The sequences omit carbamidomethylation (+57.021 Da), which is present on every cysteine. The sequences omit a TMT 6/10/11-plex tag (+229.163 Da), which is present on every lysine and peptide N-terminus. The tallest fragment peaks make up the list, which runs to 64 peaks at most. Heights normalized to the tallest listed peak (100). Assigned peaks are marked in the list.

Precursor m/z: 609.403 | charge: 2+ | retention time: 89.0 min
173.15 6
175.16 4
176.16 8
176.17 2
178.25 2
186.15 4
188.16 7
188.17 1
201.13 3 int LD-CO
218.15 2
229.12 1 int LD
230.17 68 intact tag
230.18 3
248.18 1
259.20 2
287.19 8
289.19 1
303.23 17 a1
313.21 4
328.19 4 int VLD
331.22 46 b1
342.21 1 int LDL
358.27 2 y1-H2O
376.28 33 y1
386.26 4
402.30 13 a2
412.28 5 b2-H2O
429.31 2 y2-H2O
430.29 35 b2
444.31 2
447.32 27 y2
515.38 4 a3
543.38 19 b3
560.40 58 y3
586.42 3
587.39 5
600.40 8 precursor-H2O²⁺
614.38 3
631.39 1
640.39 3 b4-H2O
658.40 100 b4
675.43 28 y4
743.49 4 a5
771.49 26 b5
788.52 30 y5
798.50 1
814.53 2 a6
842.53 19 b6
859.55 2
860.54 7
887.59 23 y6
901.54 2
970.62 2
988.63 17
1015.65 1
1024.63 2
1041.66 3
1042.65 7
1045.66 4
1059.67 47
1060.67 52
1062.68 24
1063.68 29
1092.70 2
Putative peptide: TVLDLAK
Match confidence: 99%
Formula: C50[13C]8H102N10[15N]2O15; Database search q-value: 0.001; Protein: Argininosuccinate lyase (argH, B8FWX3); Neutral mass: 1216.791 Da; Stretches of unproven order: none

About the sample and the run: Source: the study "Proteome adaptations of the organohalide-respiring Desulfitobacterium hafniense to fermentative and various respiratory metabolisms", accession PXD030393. Organism: Desulfitobacterium hafniense DCB-2. Cleavage enzyme: trypsin. Instrument: Orbitrap Fusion Lumos; fragmentation: HCD.